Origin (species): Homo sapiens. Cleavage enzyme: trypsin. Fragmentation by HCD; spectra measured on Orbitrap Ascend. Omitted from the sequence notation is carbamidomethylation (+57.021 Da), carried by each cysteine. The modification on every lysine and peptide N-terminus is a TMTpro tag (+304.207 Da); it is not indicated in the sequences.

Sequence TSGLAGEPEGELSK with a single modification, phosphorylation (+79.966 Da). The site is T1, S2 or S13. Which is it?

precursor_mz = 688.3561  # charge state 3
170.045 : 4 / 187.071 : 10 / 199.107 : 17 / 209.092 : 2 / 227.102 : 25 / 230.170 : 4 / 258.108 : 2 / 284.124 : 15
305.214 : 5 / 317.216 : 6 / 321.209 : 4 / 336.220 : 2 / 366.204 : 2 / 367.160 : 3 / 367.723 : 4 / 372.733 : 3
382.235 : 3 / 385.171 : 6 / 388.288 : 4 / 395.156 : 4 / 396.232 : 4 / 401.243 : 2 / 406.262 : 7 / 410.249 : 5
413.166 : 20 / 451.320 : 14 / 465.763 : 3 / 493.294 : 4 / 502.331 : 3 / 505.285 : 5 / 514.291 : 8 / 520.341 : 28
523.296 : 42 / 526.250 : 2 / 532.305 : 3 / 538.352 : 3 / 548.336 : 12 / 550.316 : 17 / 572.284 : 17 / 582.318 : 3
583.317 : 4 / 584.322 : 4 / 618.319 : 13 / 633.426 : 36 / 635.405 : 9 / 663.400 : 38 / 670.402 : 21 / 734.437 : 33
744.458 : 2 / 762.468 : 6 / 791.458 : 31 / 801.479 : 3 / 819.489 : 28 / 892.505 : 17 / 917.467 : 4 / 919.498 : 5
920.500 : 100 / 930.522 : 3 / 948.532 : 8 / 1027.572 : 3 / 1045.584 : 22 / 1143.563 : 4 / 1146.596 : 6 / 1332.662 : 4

b4 at 663.400, b5 at 734.437 and b7 at 920.500 will fit S13 but will not fit S2. ion(s): b4 at 663.400, b5 at 734.437 and b7 at 920.500 | fits: S13 | does not fit: T1. Site = S13; peptide = TSGLAGEPEGELS(ph)K.

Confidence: confident, 99%
Peak labels: {"internal-GE": 187.07, "internal-EP-CO": 199.11, "internal-EP-H2O": 209.09, "internal-EP": 227.10, "internal-AGE": 258.11, "internal-GEP": 284.12, "tag ion": 305.21, "y3-H3PO4 2+": 317.22, "y3 2+": 366.20, "b1": 406.26, "y5-H3PO4 2+": 410.25, "internal-GEPE": 413.17, "y1": 451.32, "b2": 493.29, "y2-H3PO4": 520.34, "y7-H3PO4 2+": 523.30, "internal-PEGEL": 526.25, "b3-H2O": 532.31, "b3": 550.32, "y7 2+": 572.28, "y2": 618.32, "y3-H3PO4": 633.43, "a4": 635.41, "b4": 663.40, "b5": 734.44, "y4-H3PO4": 762.47, "b6": 791.46, "y5-H3PO4": 819.49, "a7": 892.51, "y5": 917.47, "b7": 920.50, "y6-H3PO4": 948.53, "y7-H3PO4": 1045.58, "y7": 1143.56, "b9": 1146.60, "b11": 1332.66}